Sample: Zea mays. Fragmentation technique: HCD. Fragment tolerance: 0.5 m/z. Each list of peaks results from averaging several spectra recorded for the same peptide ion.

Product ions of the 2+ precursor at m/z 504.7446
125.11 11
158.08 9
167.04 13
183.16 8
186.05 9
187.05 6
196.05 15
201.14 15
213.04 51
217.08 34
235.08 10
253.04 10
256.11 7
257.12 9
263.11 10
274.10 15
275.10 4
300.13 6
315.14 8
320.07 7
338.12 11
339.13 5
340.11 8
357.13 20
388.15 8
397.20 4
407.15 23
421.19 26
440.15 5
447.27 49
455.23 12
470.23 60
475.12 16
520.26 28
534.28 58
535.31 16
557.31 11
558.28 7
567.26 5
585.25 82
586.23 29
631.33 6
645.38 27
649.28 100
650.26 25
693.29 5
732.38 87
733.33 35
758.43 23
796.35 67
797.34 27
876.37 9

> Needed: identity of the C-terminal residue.
It is arginine (R).

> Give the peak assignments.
[(649.28, "y5"), (796.35, "y6"), (534.28, "y4"), (213.04, "b2"), (447.27, "y7²⁺"), (797.34, "y6 isotope"), (421.19, "y3"), (650.26, "y5 isotope"), (475.12, "b4"), (535.31, "y4 isotope"), (196.05, "b2-NH3"), (274.10, "y2"), (876.37, "y7-NH3"), (158.08, "y1-NH3"), (257.12, "y2-NH3"), (256.11, "y2-H2O"), (631.33, "y5-H2O")]

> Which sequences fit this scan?
#1 DPFDIM[+15.9949]VR: high

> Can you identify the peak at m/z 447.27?
What appears at m/z 447.27 is y7²⁺, namely the last 7 residues (PFDIMVR), charge 2+.

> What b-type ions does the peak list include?
b2 and b4.